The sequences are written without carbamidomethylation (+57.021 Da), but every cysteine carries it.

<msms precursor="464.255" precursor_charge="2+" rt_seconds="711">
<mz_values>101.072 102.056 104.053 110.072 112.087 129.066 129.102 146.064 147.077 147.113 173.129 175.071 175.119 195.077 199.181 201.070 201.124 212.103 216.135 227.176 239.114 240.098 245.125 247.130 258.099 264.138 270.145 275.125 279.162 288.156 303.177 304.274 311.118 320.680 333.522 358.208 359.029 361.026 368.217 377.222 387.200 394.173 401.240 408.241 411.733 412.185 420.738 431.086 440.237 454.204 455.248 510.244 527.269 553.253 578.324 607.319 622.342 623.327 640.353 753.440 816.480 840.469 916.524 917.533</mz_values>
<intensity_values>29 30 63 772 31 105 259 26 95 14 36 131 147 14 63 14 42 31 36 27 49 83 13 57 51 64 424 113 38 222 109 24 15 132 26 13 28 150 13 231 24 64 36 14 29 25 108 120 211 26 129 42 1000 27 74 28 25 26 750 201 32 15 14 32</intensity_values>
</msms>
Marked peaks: 175.119: y(1); 303.177: y(2); 440.237: y(3); 527.269: y(4); 264.138: y(4)^2; 640.353: y(5); 320.680: y(5)^2; 753.440: y(6); 377.222: y(6)^2; 840.469: y(7); 420.738: y(7)^2; 175.071: b(2); 288.156: b(3); 401.240: b(4); 510.244: y(4)-NH3; 622.342: y(5)-H2O; 623.327: y(5)-NH3; 368.217: y(6)-H2O^2; 411.733: y(7)-H2O^2; 270.145: b(3)-H2O; 607.319: b(6)-H2O; 147.077: a(2); 455.248: precursor-H2O^2; 173.129: int SL-CO; 199.181: int LL-CO; 201.124: int SL; 227.176: int LL; 101.072: Imm-Q; 110.072: Imm-H; 112.087: Imm-R-NH3
Candidate: SSLLSHQR
Reliability: very likely, 90%
Close rivals: SSLISHQR (long shot, 10%)
The I/L forms fit the peaks equally well.
Modified residues: none; Theoretical neutral mass: 926.4934 Da; Backbone bonds with an ion: 7 of 7; Measured neutral mass: 926.495 Da; Residues the ladder does not order: none

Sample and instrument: The sample material stems from Homo sapiens. The protease used was trypsin. Fragmented by HCD.